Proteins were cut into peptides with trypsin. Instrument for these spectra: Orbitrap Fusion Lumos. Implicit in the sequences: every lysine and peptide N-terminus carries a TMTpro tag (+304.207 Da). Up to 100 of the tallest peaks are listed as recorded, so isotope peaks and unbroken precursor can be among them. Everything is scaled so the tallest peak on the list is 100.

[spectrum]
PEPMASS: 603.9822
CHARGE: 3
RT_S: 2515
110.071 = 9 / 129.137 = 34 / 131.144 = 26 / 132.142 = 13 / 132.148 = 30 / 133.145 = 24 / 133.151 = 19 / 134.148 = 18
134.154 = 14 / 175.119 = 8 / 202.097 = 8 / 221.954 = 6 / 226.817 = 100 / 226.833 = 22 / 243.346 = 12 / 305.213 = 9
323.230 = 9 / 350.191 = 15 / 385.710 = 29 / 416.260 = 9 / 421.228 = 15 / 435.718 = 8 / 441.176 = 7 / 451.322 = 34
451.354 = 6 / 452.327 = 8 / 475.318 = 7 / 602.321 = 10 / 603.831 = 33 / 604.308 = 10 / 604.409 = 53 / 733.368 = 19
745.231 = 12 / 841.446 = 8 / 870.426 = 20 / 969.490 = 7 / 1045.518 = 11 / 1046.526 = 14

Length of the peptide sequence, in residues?
14 amino acid residues.

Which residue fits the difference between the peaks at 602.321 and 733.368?
The peaks are 131.047 apart, matching methionine (M) with residue mass 131.040.

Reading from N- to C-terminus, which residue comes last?
R = arginine.

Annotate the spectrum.
y1 175.119; y4 416.260; y6 602.321; y7 733.368; y8 870.426; y8++ 435.718; y9 969.490; b3++ 350.191; b4++ 385.710; b5 841.446; b5++ 421.228; imm H 110.071; intact tag 305.213; reporter ion 129.137; reporter ion 131.144; reporter ion 132.142; reporter ion 132.148; reporter ion 133.145; reporter ion 133.151; reporter ion 134.148; reporter ion 134.154

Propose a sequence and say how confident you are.
HEQAAVHMADGLAR
ID confidence: near certain

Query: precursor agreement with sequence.
The calculated m/z equals 603.9832; accordingly, the error equals -1.6 ppm.

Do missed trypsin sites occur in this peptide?
None were missed.

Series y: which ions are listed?
y1, y4, y6, y7, y8 and y9.

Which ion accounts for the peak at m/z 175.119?
Ion y1 is the peak at m/z 175.119: the last residue (R), charge 1+.